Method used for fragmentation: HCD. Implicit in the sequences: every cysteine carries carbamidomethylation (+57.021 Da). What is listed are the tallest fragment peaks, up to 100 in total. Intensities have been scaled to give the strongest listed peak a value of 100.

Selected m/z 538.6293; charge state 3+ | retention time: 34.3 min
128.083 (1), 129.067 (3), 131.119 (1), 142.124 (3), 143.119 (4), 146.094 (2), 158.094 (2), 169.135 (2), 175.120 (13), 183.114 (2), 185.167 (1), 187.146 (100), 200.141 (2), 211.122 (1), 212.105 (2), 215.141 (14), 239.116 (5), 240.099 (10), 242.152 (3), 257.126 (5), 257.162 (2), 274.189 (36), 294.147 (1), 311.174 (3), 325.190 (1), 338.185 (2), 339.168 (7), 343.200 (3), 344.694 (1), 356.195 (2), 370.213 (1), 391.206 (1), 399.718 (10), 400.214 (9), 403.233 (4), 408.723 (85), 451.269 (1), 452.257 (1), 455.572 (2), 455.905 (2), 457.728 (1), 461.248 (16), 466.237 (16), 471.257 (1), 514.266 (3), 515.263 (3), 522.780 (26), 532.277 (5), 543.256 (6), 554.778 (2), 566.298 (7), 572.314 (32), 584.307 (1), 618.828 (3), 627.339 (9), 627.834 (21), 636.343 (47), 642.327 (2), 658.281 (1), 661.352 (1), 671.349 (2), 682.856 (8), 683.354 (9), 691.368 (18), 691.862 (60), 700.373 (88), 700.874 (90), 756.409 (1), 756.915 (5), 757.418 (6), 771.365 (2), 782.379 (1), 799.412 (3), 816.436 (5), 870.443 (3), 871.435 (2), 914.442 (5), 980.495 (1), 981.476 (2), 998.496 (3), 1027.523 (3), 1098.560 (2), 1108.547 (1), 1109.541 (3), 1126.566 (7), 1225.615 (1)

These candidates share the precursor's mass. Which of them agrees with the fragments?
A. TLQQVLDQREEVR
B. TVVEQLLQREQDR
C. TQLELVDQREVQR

A. Totals of matched b and y ions: 16 for A, 2 for B and 5 for C.

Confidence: 99%
Fragment annotation:
158.094,y1-NH3
175.120,y1
187.146,a2
215.141,b2
242.152,int. LQ
257.126,int. QQ
257.162,y2-NH3
274.189,y2
325.190,b3-H2O
343.200,b3
344.694,y5 2+
356.195,int. QQV
370.213,int. LQQ
399.718,y6-H2O 2+
400.214,y6-NH3 2+
403.233,y3
408.723,y6 2+
457.728,y7-NH3 2+
466.237,y7 2+
471.257,b4
514.266,y4-H2O
522.780,y8 2+
532.277,y4
543.256,int. QREE
572.314,y9 2+
627.339,y10-H2O 2+
627.834,y10-NH3 2+
636.343,y10 2+
671.349,y5-NH3
691.368,y11-H2O 2+
691.862,y11-NH3 2+
700.373,y11 2+
700.874,y11 2+ iso1
756.915,y12 2+
757.418,y12 2+ iso1
799.412,y6-NH3
816.436,y6
914.442,y7-NH3
1027.523,y8-NH3